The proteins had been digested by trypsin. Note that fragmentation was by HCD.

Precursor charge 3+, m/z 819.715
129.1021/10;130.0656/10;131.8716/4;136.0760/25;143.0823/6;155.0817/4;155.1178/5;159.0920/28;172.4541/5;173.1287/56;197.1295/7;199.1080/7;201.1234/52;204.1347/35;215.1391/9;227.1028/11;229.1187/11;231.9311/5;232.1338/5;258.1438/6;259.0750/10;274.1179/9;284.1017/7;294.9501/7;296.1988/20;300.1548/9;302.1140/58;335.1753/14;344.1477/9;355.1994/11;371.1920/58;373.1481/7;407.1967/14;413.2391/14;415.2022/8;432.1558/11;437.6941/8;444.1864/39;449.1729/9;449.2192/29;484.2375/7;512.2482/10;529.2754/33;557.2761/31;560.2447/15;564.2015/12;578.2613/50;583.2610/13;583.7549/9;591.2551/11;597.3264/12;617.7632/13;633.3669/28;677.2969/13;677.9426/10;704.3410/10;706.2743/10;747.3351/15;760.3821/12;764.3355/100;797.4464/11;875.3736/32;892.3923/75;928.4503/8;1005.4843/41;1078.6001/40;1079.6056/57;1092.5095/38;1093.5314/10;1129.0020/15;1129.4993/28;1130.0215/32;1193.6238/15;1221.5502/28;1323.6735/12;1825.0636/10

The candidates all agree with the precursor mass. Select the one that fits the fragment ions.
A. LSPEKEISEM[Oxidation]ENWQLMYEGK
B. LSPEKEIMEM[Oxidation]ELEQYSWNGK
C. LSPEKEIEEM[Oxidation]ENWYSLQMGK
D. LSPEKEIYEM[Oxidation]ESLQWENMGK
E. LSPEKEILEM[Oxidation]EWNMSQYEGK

D
b and y ions matched: 4 for A, 5 for B, 5 for C, 12 for D and 4 for E.

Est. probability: 99%
Explained peaks: 129.1021 = y1-H2O; 136.0760 = imm(Y); 159.0920 = imm(W); 173.1287 = a2; 199.1080 = int(PE-CO); 201.1234 = b2; 204.1347 = y2; 227.1028 = int(PE); 258.1438 = int(EK); 335.1753 = y3; 355.1994 = int(PEK); 432.1558 = int(ENMG); 437.6941 = y7-H2O++; 444.1864 = int(QWE); 449.2192 = y4; 484.2375 = int(PEKE); 557.2761 = int(LQWE); 560.2447 = y5-H2O; 578.2613 = y5; 597.3264 = int(PEKEI); 764.3355 = y6; 797.4464 = b7; 875.3736 = y7-NH3; 892.3923 = y7; 1005.4843 = y8; 1092.5095 = y9; 1129.0020 = y18++; 1129.4993 = y18++ 13C; 1221.5502 = y10